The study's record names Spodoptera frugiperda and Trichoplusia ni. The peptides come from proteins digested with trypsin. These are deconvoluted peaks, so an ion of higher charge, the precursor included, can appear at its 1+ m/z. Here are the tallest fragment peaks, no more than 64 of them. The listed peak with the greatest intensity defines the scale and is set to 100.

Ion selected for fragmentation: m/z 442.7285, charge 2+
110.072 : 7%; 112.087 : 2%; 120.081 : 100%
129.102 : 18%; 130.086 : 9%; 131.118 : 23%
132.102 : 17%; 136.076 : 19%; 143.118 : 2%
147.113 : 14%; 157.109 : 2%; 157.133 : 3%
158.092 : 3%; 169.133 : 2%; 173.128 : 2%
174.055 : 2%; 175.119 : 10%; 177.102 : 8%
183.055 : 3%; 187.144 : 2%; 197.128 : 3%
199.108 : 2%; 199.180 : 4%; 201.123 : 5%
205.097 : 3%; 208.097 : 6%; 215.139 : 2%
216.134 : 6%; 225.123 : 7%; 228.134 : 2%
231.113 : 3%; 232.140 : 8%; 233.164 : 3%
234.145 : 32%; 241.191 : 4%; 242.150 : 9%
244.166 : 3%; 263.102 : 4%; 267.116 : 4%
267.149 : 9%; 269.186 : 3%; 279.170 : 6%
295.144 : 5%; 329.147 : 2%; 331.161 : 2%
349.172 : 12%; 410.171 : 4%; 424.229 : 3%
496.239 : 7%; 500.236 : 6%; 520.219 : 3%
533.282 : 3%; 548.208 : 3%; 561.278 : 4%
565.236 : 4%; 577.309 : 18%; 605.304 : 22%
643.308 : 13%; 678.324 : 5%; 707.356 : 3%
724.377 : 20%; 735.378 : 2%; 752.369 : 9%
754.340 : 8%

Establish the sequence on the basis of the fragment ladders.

The precursor m/z of 442.7285 at charge 2+ translates to a neutral mass of 883.442 Da.

The y ions, taken from the C-terminus, build up from water plus a proton (19.018):
y1 147.113: +128.095 = K
y2 234.145: +87.032 = S
y3 349.172: +115.027 = D
y4 496.239: +147.067 = F
y5 643.308: +147.069 = F
What is left from the last y ion to MH+: 241.14 = a gap that may be L/I + Q (this step gives no order)

Putting the steps together: [241.14]FFDSK. This is not a full sequence.

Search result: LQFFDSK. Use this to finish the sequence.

241.14: LQ, 241.143 by calculation
Peptide mass: 883.444 Da (calculated).

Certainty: 99%
Assigned peaks: [(120.081, "F immonium"), (129.102, "y1-H2O"), (130.086, "y1-NH3"), (147.113, "y1"), (216.134, "y2-H2O"), (225.123, "b2-NH3"), (234.145, "y2"), (242.150, "b2"), (263.102, "int FD"), (267.149, "int FF-CO"), (295.144, "int FF"), (331.161, "y3-H2O"), (349.172, "y3"), (410.171, "int FFD"), (496.239, "y4"), (643.308, "y5"), (754.340, "y6-NH3")]